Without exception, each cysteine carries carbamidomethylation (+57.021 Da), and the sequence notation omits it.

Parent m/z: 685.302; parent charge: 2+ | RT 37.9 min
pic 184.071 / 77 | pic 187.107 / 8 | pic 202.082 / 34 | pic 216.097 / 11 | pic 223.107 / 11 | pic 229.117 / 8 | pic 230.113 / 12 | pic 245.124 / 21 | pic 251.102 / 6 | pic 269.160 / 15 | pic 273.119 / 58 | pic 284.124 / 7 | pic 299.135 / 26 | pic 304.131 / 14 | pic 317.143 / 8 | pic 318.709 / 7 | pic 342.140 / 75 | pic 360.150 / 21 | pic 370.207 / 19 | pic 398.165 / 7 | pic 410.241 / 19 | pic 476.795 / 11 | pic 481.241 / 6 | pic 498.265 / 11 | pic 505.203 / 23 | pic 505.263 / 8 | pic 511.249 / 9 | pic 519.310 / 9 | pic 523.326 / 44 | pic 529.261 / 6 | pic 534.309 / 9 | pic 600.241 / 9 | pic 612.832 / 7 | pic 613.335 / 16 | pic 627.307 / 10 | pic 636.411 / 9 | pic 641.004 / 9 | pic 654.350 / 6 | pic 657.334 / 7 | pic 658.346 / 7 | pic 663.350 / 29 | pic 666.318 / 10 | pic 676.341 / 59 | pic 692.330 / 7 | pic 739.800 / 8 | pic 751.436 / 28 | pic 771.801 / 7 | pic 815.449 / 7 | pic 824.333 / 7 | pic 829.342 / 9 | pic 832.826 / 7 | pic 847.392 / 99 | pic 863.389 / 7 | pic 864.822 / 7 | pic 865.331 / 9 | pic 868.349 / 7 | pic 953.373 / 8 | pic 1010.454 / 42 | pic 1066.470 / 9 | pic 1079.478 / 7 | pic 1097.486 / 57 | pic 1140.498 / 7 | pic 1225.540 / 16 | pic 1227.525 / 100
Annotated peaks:
184.07 b(2)-H2O+
202.08 b(2)+
216.10 internal-GAS
223.11 internal-SY-CO
230.11 internal-QT
245.12 a(3)+
251.10 internal-SY
269.16 y(2)+
273.12 b(3)+
342.14 b(4)-H2O+
360.15 b(4)+
370.21 y(3)+
481.24 y(4)-NH3+
498.27 y(4)+
505.20 b(5)-H2O+
627.31 y(5)+
666.32 y(6)-H2O+
847.39 y(7)+
1010.45 y(8)+
1079.48 y(9)-H2O+
1097.49 y(9)+
1225.54 y(11)+
Putative peptide: [+43.0058]-TGASYYGEQTLH
Probability: 99%
Also possible: none
Mods: carbamylation on the N-terminus
Protein: Eukaryotic translation initiation factor 2A (EIF2A, Q9BY44)
Taxon: Homo sapiens
Stretches of unproven order: Y6-G7, L11-H12

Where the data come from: The specimen is from Homo sapiens. The sample: strain: BT-474; material: cultured breast cancer cells; extract: full proteome, hydrophilic strong anion exchange fractionation; fraction: 20. Tandem mass spectra were obtained by HCD.